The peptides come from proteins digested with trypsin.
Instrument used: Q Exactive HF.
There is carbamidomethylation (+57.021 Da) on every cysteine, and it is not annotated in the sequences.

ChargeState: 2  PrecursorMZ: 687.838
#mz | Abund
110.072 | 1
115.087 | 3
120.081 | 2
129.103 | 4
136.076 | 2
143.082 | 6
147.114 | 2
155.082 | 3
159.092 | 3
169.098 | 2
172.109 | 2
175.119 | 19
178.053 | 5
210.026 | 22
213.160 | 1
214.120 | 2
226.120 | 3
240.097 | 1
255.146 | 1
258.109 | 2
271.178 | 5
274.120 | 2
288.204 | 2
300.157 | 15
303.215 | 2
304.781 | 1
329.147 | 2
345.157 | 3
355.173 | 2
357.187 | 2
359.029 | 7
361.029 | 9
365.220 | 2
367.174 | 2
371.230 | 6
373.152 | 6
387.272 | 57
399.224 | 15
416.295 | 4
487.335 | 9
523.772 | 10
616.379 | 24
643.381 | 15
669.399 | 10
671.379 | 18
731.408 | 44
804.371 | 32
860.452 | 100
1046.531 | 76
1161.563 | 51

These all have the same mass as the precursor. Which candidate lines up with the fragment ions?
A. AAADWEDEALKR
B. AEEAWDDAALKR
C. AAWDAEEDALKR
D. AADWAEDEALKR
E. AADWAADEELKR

Choice A, AAADWEDEALKR.

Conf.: 99%
Marked peaks: 115.09 is a2, 143.08 is b2, 159.09 is imm. W, 175.12 is y1, 214.12 is b3, 258.11 is internal-AAD, 303.22 is y2, 329.15 is b4, 373.15 is internal-ADW, 416.30 is y3, 487.34 is y4, 523.77 is y8²⁺, 616.38 is y5, 731.41 is y6, 860.45 is y7, 1046.53 is y8, 1161.56 is y9